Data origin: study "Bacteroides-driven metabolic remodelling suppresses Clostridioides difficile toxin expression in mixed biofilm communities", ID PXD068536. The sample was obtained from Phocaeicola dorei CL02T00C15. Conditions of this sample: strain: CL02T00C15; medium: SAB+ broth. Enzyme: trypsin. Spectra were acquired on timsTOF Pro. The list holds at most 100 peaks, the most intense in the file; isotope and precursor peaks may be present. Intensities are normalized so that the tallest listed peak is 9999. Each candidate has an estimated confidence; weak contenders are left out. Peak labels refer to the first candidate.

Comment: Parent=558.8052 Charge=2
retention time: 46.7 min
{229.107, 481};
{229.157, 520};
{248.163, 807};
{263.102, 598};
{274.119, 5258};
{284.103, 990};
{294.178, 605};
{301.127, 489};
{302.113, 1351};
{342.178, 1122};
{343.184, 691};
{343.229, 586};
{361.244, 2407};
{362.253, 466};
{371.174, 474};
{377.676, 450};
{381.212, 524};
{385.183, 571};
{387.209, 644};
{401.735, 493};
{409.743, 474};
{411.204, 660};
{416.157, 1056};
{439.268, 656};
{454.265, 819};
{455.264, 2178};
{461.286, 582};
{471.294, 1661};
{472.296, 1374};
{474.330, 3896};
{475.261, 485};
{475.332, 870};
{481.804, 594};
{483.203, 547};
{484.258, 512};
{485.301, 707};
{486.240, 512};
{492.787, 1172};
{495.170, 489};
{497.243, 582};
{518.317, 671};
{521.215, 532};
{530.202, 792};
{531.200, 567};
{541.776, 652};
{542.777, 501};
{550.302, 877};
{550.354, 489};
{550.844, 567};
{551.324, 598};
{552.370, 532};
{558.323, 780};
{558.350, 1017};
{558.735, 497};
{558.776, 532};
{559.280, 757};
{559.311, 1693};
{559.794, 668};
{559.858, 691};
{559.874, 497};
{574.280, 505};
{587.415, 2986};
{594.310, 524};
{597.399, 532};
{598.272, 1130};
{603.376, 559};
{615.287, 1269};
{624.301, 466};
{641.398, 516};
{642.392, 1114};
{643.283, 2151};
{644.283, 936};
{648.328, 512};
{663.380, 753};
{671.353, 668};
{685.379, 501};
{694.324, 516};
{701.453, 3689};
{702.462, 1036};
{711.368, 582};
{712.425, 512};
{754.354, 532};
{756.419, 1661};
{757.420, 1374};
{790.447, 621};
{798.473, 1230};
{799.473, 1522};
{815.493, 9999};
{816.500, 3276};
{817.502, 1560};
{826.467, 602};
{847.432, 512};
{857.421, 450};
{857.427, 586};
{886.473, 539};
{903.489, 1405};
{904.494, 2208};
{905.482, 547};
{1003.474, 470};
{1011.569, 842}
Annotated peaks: y4-NH3++ 229.157 | y2 248.163 | a2 274.119 | b2-H2O 284.103 | internal WN 301.127 | b2 302.113 | internal NNL 342.178 | y3-H2O 343.229 | y3 361.244 | b3 416.157 | internal NNLI 455.264 | y4 474.330 | y4 M+1 475.332 | y8-NH3++ 492.787 | b4 530.202 | y5 587.415 | a5 615.287 | b5 643.283 | b5 M+1 644.283 | y6 701.453 | y6 M+1 702.462 | y7-NH3 798.473 | y7 815.493 | y7 M+1 816.500 | y7 M+2 817.502
Peptide matches:
#1 DWNNLILTK (confidence 99%)
Modifications: none
Formula: C51H81N13O15
Monoisotopic mass: 1115.5975 Da
Mass error: -1.5 ppm
Bonds covered: 6 of 8